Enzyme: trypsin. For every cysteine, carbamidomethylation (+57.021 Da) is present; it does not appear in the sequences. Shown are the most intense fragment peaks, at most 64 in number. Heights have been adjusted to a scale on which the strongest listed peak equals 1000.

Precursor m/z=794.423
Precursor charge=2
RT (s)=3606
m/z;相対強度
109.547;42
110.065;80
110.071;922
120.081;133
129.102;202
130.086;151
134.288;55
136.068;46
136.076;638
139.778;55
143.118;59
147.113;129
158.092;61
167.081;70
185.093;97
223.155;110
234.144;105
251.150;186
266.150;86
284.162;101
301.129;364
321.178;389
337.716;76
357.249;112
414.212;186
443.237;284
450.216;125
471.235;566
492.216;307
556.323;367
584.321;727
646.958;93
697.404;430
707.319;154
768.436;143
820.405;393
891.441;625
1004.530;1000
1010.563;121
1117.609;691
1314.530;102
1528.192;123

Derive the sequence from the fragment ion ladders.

From precursor m/z 794.423 and charge 2+, the neutral mass comes to 1586.831 Da.

y series, reading in from the C-terminus, initial value water plus a proton (19.018):
y1 147.113: +128.095 = K
y2 234.144: +87.031 = S
y3 321.178: +87.034 = S
y4 450.216: +129.038 = E
y6 707.319: +257.103 = possibly A + W, or C(+57.02) + P, or E + Q (order not shown)
y7 820.405: +113.086 = L/I
y8 891.441: +71.036 = A
y9 1004.530: +113.089 = L/I
y10 1117.609: +113.079 = L/I
Between the last y ion and the whole peptide (MH+): 470.23 = a stretch of undetermined residues

The b-ion series, read from the N-terminus, with a start of 1.007 (one proton):
b(n) 471.235: +470.228 = a stretch of undetermined residues
b(n) 584.321: +113.086 = L/I
b(n) 697.404: +113.083 = L/I
b(n) 768.436: +71.032 = A
b(n) 1010.563: +242.127 = possibly E + L/I, or K + N (order not shown)

Joining the ladders at b 1010.563 and y 707.319: 129.04 = E
Joining the ladders at b 1010.563 and y 450.216: 128.07 = Q

Partial sequence: (470.228 Da)LLALEQESSK. L stands for leucine or isoleucine, which have the same mass.

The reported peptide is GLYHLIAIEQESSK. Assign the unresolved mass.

GLYH weighs 470.228, for the gap of 470.228.
Total: 1586.830 Da calculated, 1586.831 Da from the precursor.

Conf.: 99%
Assigned peaks: immonium H at 110.07 | y1-H2O at 129.10 | y1-NH3 at 130.09 | immonium Y at 136.08 | a2 at 143.12 | y1 at 147.11 | internal-HL-CO at 223.16 | y2 at 234.14 | internal-HL at 251.15 | internal-YH at 301.13 | y3 at 321.18 | internal-LYH at 414.21 | a4 at 443.24 | y4 at 450.22 | b4 at 471.24 | a5 at 556.32 | b5 at 584.32 | b6 at 697.40 | y6 at 707.32 | b7 at 768.44 | y7 at 820.41 | y8 at 891.44 | y9 at 1004.53 | b9 at 1010.56 | y10 at 1117.61